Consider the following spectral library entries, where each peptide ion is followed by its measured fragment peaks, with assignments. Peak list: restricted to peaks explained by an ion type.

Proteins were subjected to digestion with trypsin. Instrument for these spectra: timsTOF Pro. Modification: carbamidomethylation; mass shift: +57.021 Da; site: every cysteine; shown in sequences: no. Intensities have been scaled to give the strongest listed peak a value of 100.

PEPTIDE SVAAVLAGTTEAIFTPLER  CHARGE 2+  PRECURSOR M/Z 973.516
329.176 <28.3%> b4
410.232 <22.9%> b5-H2O
428.246 <27.2%> b5
513.332 <7.4%> a6
514.295 <82.5%> y4
523.323 <11.4%> b6-H2O
541.334 <29.6%> b6
594.355 <29.6%> b7-H2O
612.365 <40.0%> b7
615.339 <13.8%> y5
669.393 <16.6%> b8
762.402 <100.0%> y6
857.475 <9.1%> y7-H2O
875.487 <35.9%> y7
946.538 <10.6%> y8
964.509 <12.5%> precursor-H2O²⁺
982.501 <13.0%> b11-H2O
1000.520 <9.0%> b11
1075.568 <7.6%> y9
1184.636 <6.5%> b13
1185.631 <9.3%> b13 M+1
1334.682 <27.2%> y12
1405.695 <14.1%> y13
1414.733 <7.8%> b15-H2O
Reliability: very likely

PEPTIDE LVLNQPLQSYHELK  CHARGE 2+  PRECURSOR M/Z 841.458
213.160 <6.4%> b2
326.241 <8.0%> b3
356.188 <23.8%> LNQ internal
371.225 <4.3%> y3-H2O
412.291 <5.7%> a4
440.280 <23.3%> b4
455.255 <21.8%> VLNQ internal
526.292 <6.9%> y4
551.309 <14.9%> b5-NH3
568.341 <59.6%> b5
613.311 <10.6%> y10-NH3²⁺
621.824 <5.6%> y10²⁺
670.331 <7.3%> y11-NH3²⁺
678.840 <15.5%> y11²⁺
689.350 <10.9%> y5
726.355 <7.7%> PLQSYH internal
726.869 <7.1%> y12-NH3²⁺
735.384 <48.3%> y12²⁺
759.394 <6.2%> b13-H2O²⁺
776.382 <44.5%> y6
832.946 <37.6%> precursor-NH3²⁺
904.443 <5.6%> y7
1017.528 <9.9%> y8
1114.577 <100.0%> y9
1356.688 <13.2%> y11
Reliability: near certain